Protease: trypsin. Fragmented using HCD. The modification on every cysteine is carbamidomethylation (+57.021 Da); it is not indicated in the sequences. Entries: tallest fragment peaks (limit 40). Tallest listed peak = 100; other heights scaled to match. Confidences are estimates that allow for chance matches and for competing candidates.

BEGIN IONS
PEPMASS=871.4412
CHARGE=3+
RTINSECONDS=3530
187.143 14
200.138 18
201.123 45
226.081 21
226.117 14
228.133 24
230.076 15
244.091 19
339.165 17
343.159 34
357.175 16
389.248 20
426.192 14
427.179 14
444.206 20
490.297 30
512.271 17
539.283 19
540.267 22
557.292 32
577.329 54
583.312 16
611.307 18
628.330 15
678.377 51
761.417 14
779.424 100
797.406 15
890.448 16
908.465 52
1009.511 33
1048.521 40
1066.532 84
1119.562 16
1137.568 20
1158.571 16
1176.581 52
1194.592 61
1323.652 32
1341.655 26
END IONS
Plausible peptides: {"SLENLASTINDLFGAGTETTSTTLR": 0.99}
Modifications: none
Error: +1.6 ppm
Share of listed intensity explained: 92%
Backbone bonds with an ion: 15 of 24
Observed mass: 2611.302 Da
Assignments:
389.248: y3+
490.297: y4+
577.329: y5+
678.377: y6+
779.424: y7+
908.465: y8+
1009.511: y9+
1066.532: y10+
1137.568: y11+
1194.592: y12+
1341.655: y13+
201.123: b2+
444.206: b4+
557.292: b5+
628.330: b6+
761.417: y7-H2O+
890.448: y8-H2O+
1048.521: y10-H2O+
1119.562: y11-H2O+
1176.581: y12-H2O+
1323.652: y13-H2O+
426.192: b4-H2O+
427.179: b4-NH3+
539.283: b5-H2O+
540.267: b5-NH3+
611.307: b6-NH3+
200.138: NL-CO internal
226.081: EN-H2O internal
228.133: NL internal
230.076: ND internal
244.091: EN internal
339.165: LEN-H2O internal
343.159: IND internal
357.175: LEN internal